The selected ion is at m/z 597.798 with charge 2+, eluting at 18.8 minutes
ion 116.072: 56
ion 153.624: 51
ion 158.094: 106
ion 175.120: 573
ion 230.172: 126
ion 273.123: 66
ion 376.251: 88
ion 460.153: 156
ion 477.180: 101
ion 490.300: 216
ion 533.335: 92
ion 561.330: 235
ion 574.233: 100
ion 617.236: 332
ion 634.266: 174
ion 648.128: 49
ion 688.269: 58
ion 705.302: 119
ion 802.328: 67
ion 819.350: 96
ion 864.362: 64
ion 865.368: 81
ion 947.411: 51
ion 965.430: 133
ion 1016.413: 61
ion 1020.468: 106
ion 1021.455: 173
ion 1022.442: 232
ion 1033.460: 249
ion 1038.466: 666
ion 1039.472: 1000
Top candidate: [+304.2071]-ANAPSC[+57.0215]DR
Chance of being right: 95%
Modifications: a TMTpro tag on the N-terminus and carbamidomethylation on C6
Theoretical neutral mass: 1193.5784 Da
Protein's organism: Mus musculus
Fragment matches: [(175.120, "y1 +R"), (634.266, "y5"), (705.302, "y6 +A"), (819.350, "y7 +N"), (376.251, "b1 +[+304.2071]-A"), (490.300, "b2 +N"), (561.330, "b3 +A"), (1020.468, "b7"), (158.094, "y1-NH3"), (273.123, "y2-NH3"), (617.236, "y5-NH3"), (688.269, "y6-NH3"), (802.328, "y7-NH3"), (533.335, "a3"), (460.153, "PSC[+57.0215]D internal")]

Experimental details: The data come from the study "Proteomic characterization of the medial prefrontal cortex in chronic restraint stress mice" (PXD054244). The sample material stems from Mus musculus. Experimental condition: material: medial prefrontal cortex. Proteins were subjected to digestion with trypsin. The mass spectrometer was Orbitrap Fusion Lumos.